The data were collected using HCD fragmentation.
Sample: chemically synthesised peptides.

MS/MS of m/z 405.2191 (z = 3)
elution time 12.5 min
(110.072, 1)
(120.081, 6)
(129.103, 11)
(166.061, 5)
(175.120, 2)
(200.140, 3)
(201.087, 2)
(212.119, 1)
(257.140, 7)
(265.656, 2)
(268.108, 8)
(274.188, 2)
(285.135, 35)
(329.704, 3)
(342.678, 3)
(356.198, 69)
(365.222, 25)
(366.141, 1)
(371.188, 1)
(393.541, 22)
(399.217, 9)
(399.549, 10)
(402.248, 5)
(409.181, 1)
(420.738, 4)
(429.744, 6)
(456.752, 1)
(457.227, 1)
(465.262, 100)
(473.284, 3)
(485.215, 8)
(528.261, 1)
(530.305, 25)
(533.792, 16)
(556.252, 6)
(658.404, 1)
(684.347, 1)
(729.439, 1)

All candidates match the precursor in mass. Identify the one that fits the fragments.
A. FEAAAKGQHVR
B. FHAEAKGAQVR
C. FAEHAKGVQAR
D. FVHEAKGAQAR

Chosen: B (FHAEAKGAQVR). b and y ion matches: 3 for A, 19 for B, 14 for C and 2 for D.

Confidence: near certain, 99%
Labelled peaks:
| m/z | ion |
|---|---|
| 110.072 | immonium H |
| 120.081 | immonium F |
| 175.120 | y1 |
| 200.140 | int AK |
| 201.087 | int AE |
| 257.140 | a2 |
| 265.656 | y5²⁺ |
| 274.188 | y2 |
| 285.135 | b2 |
| 329.704 | y6²⁺ |
| 342.678 | b6²⁺ |
| 356.198 | y10³⁺ |
| 365.222 | y7²⁺ |
| 371.188 | b7²⁺ |
| 399.217 | precursor-H2O³⁺ |
| 399.549 | precursor-NH3³⁺ |
| 402.248 | y3 |
| 409.181 | int HAEA |
| 420.738 | y8-H2O²⁺ |
| 429.744 | y8²⁺ |
| 456.752 | y9-NH3²⁺ |
| 465.262 | y9²⁺ |
| 473.284 | y4 |
| 485.215 | b4 |
| 528.261 | a5 |
| 530.305 | y5 |
| 533.792 | y10²⁺ |
| 556.252 | b5 |
| 658.404 | y6 |
| 684.347 | b6 |
| 729.439 | y7 |